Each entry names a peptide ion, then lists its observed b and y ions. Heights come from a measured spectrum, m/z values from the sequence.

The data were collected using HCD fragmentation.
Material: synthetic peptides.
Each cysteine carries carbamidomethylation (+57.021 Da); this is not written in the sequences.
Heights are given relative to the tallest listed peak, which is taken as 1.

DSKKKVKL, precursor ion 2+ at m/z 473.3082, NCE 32
415.7947(1.00) <y7²⁺>
407.7609(0.81) <b7²⁺>
615.4552(0.45) <y5>
260.1969(0.37) <y2>
686.4196(0.35) <b6>
372.2787(0.29) <y6²⁺>
359.2653(0.18) <y3>
487.3603(0.17) <y4>
132.1019(0.13) <y1>

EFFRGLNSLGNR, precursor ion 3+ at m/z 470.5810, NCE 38
346.1833(1.00) <y3>
175.1190(0.27) <y1>
459.2674(0.24) <y4>
546.2994(0.21) <y5>
567.3123(0.19) <y10²⁺>
660.3423(0.12) <y6>
640.8466(0.06) <y11²⁺>
289.1619(0.05) <y2>
830.4479(0.05) <y8>
750.3933(0.04) <b6>
637.3093(0.04) <b5>
864.4363(0.04) <b7>
493.7781(0.03) <y9²⁺>
580.2878(0.02) <b4>
951.4683(0.02) <b8>
277.1183(0.02) <b2>
773.4265(0.01) <y7>
230.1373(0.01) <y4²⁺>

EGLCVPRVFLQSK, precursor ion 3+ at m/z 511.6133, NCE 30
487.7927(1.00) <y8²⁺>
617.3423(0.62) <y10²⁺>
537.3269(0.59) <y9²⁺>
234.1448(0.12) <y2>
702.3950(0.08) <y12²⁺>
147.1128(0.08) <y1>
673.8843(0.06) <y11²⁺>
974.5782(0.04) <y8>
187.0713(0.04) <b2>
475.2875(0.03) <y4>
439.2664(0.03) <y7²⁺>
622.3559(0.02) <y5>
721.4243(0.02) <y6>
362.2034(0.02) <y3>

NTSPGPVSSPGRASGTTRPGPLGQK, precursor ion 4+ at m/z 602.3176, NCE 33
702.0468(1.00) <y22³⁺>
216.0979(0.68) <b2>
650.6887(0.64) <y20³⁺>
669.6959(0.61) <y21³⁺>
877.4688(0.48) <y18²⁺>
1004.0402(0.43) <y21²⁺>
731.0574(0.23) <y23³⁺>
527.2936(0.19) <y16³⁺>
975.5294(0.18) <y20²⁺>
585.3150(0.15) <y18³⁺>
790.4368(0.15) <y16²⁺>
833.9528(0.14) <y17²⁺>
927.0031(0.12) <y19²⁺>
618.3378(0.07) <y19³⁺>
147.1128(0.07) <y1>
303.1299(0.06) <b3>
556.3043(0.05) <y17³⁺>
754.0525(0.03) <b24³⁺>
332.1928(0.03) <y3>
1052.5665(0.02) <y22²⁺>
1269.6909(0.02) <y13>
275.1714(0.01) <y2>
569.2860(0.01) <b12²⁺>

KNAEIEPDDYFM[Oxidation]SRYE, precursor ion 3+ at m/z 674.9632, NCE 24
669.7690(1.00) <y10²⁺>
685.3515(0.97) <b6>
701.2923(0.93) <y5>
848.3607(0.87) <y6>
554.2569(0.66) <y4>
424.6840(0.59) <y6²⁺>
1012.4582(0.55) <b9>
856.8829(0.40) <b14²⁺>
556.3090(0.35) <b5>
148.0604(0.34) <y1>
1175.5215(0.31) <b10>
311.1237(0.26) <y2>
506.2157(0.22) <y7²⁺>
506.7327(0.13) <b9²⁺>
897.4312(0.12) <b8>
467.2249(0.12) <y3>
1011.4241(0.12) <y7>
351.1498(0.11) <y5²⁺>
735.3163(0.10) <b12²⁺>
938.4146(0.09) <b15²⁺>
661.7986(0.09) <b11²⁺>
734.2903(0.09) <y11²⁺>
1126.4509(0.08) <y8>
443.2249(0.08) <b4>
588.2644(0.08) <b10²⁺>
1338.5306(0.06) <y10>
563.7291(0.04) <y8²⁺>
1241.4779(0.04) <y9>

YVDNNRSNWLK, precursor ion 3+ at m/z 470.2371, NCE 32
573.7861(1.00) <y9²⁺>
623.3204(0.63) <y10²⁺>
147.1128(0.42) <y1>
516.2727(0.28) <y8²⁺>
260.1969(0.21) <y2>
263.1390(0.08) <b2>
446.2762(0.04) <y3>
647.3511(0.03) <y5>
459.2512(0.02) <y7²⁺>
963.4279(0.02) <b8>
378.1660(0.02) <b3>
560.3191(0.02) <y4>
1146.5651(0.01) <y9>
803.4523(0.01) <y6>
917.4952(0.01) <y7>
1149.5072(0.01) <b9>
402.2298(0.01) <y6²⁺>
482.2176(0.01) <b8²⁺>

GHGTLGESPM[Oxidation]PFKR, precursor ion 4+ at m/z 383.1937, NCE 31
547.3351(1.00) <y4>
396.2153(0.53) <y6²⁺>
439.7313(0.25) <y7²⁺>
353.1568(0.25) <b4>
195.0876(0.23) <b2>
175.1190(0.19) <y1>
523.2623(0.15) <b6>
252.1091(0.13) <b3>
694.3705(0.11) <y5>
652.3049(0.10) <b7>
347.6889(0.09) <y5²⁺>
466.2408(0.09) <b5>
274.1712(0.07) <y4²⁺>
791.4233(0.07) <y6>
264.4793(0.06) <y6³⁺>
183.1165(0.05) <y4³⁺>
532.7633(0.04) <y9²⁺>
303.2139(0.04) <y2>
293.4900(0.02) <y7³⁺>
504.2526(0.01) <y8²⁺>
878.4553(0.01) <y7>

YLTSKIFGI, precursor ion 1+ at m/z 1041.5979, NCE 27
706.4134(1.00) <b6>
853.4818(0.62) <b7>
593.3293(0.34) <b5>
910.5033(0.19) <b8>
378.2024(0.18) <b3>
577.3708(0.18) <y5>
765.4505(0.11) <y7>

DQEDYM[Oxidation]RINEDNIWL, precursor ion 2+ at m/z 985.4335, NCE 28
318.1812(1.00) <y2>
244.0928(0.52) <b2>
1652.6857(0.38) <b13>
826.8465(0.37) <b13²⁺>
1539.6017(0.30) <b12>
1067.4463(0.26) <b8>
770.3044(0.17) <b12²⁺>
1425.5587(0.16) <b11>
713.2830(0.14) <b11²⁺>
919.8862(0.13) <b14²⁺>
373.1354(0.12) <b3>
1181.4891(0.12) <b9>
954.3622(0.12) <b7>
1310.5317(0.11) <b10>
655.7695(0.09) <b10²⁺>
1172.6058(0.09) <y9>
488.1623(0.08) <b4>
660.3243(0.06) <y10²⁺>
660.3351(0.06) <y5>
132.1019(0.02) <y1>

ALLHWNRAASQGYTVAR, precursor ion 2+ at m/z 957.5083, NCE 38
175.1190(1.00) <y1>
435.2714(0.48) <b4>
1023.5218(0.41) <y10>
185.1284(0.35) <b2>
653.3442(0.23) <b12²⁺>
952.4847(0.22) <y9>
666.3569(0.20) <y6>
621.3508(0.17) <b5>
735.3937(0.15) <b6>
881.4476(0.14) <y8>
246.1561(0.09) <y2>
891.4948(0.09) <b7>
740.3762(0.09) <y13²⁺>
345.2245(0.06) <y3>
1033.5690(0.05) <b9>
446.2722(0.05) <y4>
590.3151(0.05) <y11²⁺>
734.8759(0.05) <b13²⁺>
647.3365(0.05) <y12²⁺>

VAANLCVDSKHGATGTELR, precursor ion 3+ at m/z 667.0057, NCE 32
765.8701(1.00) <y14²⁺>
822.4121(0.89) <y15²⁺>
804.4210(0.60) <y8>
941.4799(0.60) <y9>
685.8548(0.28) <y13²⁺>
288.2030(0.25) <y2>
636.3206(0.24) <y12²⁺>
356.1928(0.22) <b4>
676.3624(0.20) <y6>
471.2436(0.20) <y9²⁺>
1271.6339(0.16) <y12>
578.8071(0.15) <y11²⁺>
747.3995(0.11) <y7>
575.3148(0.10) <y5>
175.1190(0.10) <y1>
1156.6069(0.09) <y11>
629.3076(0.09) <b6>
1069.5748(0.07) <y10>
171.1128(0.07) <b2>
469.2769(0.05) <b5>
242.1499(0.05) <b3>

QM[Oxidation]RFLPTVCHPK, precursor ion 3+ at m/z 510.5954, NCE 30
838.4240(1.00) <y7>
419.7156(0.60) <y7²⁺>
244.1656(0.58) <y2>
692.3549(0.52) <b5>
741.3712(0.52) <y6>
147.1128(0.51) <y1>
640.3235(0.46) <y5>
290.1390(0.27) <b4²⁺>
579.2708(0.27) <b4>
381.2245(0.23) <y3>
541.2551(0.23) <y4>
395.2074(0.20) <b6²⁺>
346.6811(0.09) <b5²⁺>
789.4076(0.08) <b6>
191.1159(0.07) <y3²⁺>
701.3601(0.07) <y11²⁺>
890.4553(0.05) <b7>